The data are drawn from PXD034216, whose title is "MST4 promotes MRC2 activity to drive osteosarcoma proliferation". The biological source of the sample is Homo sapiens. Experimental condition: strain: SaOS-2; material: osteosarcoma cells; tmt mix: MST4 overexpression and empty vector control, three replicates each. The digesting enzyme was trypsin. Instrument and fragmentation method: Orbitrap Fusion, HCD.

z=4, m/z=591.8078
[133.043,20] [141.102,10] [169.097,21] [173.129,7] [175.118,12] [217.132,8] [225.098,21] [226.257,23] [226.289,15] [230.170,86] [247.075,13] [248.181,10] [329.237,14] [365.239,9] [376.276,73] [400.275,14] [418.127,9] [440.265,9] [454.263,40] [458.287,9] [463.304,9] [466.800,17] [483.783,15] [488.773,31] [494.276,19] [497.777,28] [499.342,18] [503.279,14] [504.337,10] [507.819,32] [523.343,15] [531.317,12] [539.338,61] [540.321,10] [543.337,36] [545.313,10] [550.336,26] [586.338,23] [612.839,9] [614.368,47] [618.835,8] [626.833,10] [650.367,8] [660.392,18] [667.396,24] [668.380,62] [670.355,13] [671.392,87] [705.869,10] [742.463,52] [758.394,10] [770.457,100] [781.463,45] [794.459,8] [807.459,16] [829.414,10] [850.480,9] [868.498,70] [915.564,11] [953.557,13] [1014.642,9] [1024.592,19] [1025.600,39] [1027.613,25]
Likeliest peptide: (tmt)-TK(tmt)PFC(cam)C(cam)SAC(cam)PFSSK(tmt), probability 0.90
PTMs: a TMT 6/10/11-plex tag on the N-terminus, a TMT 6/10/11-plex tag on K2, carbamidomethylation on C5, carbamidomethylation on C6, carbamidomethylation on C9 and a TMT 6/10/11-plex tag on K14; Formula: C95[13C]12H169N22[15N]3O28S3; Share of listed intensity explained: 19%; Bond coverage: 8 of 13; Source protein: Activity-dependent neuroprotector homeobox protein (ADNP, Q9H2P0); Protein's organism: Homo sapiens; Order not fixed by the main ion series: T1-F4, P10-F11
Interpreted peaks:
[133.043,20](immonium C(cam)) [141.102,10](unassigned) [169.097,21](unassigned) [173.129,7](unassigned) [175.118,12](unassigned) [217.132,8](unassigned) [225.098,21](unassigned) [226.257,23](unassigned) [226.289,15](unassigned) [230.170,86](tag ion) [247.075,13](unassigned) [248.181,10](unassigned) [329.237,14](unassigned) [365.239,9](unassigned) [376.276,73](y1) [400.275,14](unassigned) [418.127,9](unassigned) [440.265,9](unassigned) [454.263,40](unassigned) [458.287,9](b4-NH3++) [463.304,9](y2) [466.800,17](b4++) [483.783,15](unassigned) [488.773,31](unassigned) [494.276,19](unassigned) [497.777,28](unassigned) [499.342,18](unassigned) [503.279,14](unassigned) [504.337,10](unassigned) [507.819,32](unassigned) [523.343,15](unassigned) [531.317,12](unassigned) [539.338,61](unassigned) [540.321,10](unassigned) [543.337,36](unassigned) [545.313,10](unassigned) [550.336,26](y3) [586.338,23](unassigned) [612.839,9](unassigned) [614.368,47](unassigned) [618.835,8](unassigned) [626.833,10](b6++) [650.367,8](unassigned) [660.392,18](unassigned) [667.396,24](unassigned) [668.380,62](unassigned) [670.355,13](b7++) [671.392,87](unassigned) [705.869,10](b8++) [742.463,52](unassigned) [758.394,10](unassigned) [770.457,100](unassigned) [781.463,45](unassigned) [794.459,8](y5) [807.459,16](unassigned) [829.414,10](unassigned) [850.480,9](unassigned) [868.498,70](unassigned) [915.564,11](b4-NH3) [953.557,13](unassigned) [1014.642,9](unassigned) [1024.592,19](unassigned) [1025.600,39](unassigned) [1027.613,25](unassigned)